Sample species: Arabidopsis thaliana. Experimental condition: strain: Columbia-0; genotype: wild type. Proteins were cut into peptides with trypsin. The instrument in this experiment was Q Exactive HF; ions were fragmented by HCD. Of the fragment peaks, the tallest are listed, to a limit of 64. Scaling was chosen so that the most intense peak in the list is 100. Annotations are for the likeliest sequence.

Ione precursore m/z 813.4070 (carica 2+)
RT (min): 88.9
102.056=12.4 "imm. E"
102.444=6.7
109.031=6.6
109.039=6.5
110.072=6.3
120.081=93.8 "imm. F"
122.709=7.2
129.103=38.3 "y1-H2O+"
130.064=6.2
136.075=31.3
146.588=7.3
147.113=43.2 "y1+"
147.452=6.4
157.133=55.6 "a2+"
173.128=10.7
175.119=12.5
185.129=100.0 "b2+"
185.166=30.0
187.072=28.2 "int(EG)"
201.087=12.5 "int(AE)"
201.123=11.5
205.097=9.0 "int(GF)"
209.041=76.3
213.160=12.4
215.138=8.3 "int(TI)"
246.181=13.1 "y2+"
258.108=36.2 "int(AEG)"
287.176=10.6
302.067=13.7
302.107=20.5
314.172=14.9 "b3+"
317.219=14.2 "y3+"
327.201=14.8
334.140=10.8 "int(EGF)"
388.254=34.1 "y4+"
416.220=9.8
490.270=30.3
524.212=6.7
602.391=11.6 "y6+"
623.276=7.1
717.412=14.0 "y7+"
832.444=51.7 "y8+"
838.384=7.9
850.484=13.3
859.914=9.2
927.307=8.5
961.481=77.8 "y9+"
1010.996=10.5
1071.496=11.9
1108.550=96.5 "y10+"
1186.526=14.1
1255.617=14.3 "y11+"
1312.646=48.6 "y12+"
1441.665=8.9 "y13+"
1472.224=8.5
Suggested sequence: LAEGFFEDDTIAAVK (prob. 99%)
Mods: none | Chemical formula: C74H112N16O25 | Calculated mass: 1624.7985 Da | Precursor mass error: +0.6 ppm | Matched intensity: 66% | Backbone bonds with an ion: 12 of 14 | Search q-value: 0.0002 | Precursor neutral mass: 1624.799 Da